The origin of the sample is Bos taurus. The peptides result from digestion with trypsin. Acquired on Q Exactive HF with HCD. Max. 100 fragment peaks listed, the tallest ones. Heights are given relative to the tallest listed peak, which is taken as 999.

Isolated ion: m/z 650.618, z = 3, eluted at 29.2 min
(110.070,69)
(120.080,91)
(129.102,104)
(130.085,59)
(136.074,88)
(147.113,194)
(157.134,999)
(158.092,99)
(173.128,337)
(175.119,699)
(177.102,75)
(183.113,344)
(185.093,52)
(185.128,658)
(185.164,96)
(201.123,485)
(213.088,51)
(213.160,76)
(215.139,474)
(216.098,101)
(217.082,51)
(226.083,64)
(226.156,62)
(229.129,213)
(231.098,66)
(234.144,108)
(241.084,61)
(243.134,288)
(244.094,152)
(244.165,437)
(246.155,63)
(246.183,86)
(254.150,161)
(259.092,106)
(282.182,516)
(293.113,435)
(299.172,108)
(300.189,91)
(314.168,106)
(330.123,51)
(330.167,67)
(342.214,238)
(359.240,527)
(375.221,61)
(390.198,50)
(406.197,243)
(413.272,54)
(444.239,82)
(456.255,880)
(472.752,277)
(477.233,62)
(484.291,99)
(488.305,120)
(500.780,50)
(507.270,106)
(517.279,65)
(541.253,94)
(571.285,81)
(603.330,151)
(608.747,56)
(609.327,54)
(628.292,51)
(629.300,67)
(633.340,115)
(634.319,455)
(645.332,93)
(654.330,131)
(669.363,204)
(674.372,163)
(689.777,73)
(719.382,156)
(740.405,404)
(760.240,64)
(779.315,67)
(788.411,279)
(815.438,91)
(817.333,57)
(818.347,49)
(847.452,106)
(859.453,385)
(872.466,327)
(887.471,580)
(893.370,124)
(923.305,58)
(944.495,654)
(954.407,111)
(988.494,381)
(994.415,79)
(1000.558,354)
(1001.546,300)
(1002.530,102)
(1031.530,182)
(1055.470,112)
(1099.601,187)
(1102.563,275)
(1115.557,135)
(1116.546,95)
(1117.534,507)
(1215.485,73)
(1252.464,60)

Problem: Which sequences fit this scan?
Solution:
1. LETDLYC(cam)THMDDPSPR	99%

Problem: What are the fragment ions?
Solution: 175.119 -> y1+ | 456.255 -> y4+ | 571.285 -> y5+ | 954.407 -> y8+ | 1215.485 -> y10+ | 689.777 -> y11++ | 243.134 -> b2+ | 158.092 -> y1-NH3+ | 215.139 -> a2+ | 110.070 -> immonium H | 136.074 -> immonium Y
Apparently also in the isolation window: ALNEGGLQC(cam)IPK/2 at m/z 650.34, with 147.113 -> y1+ | 185.128 -> b2+ | 244.165 -> y2+ | 299.172 -> b3+ | 517.279 -> y4+ | 815.438 -> y7+ | 872.466 -> y8+ | 1115.557 -> y10+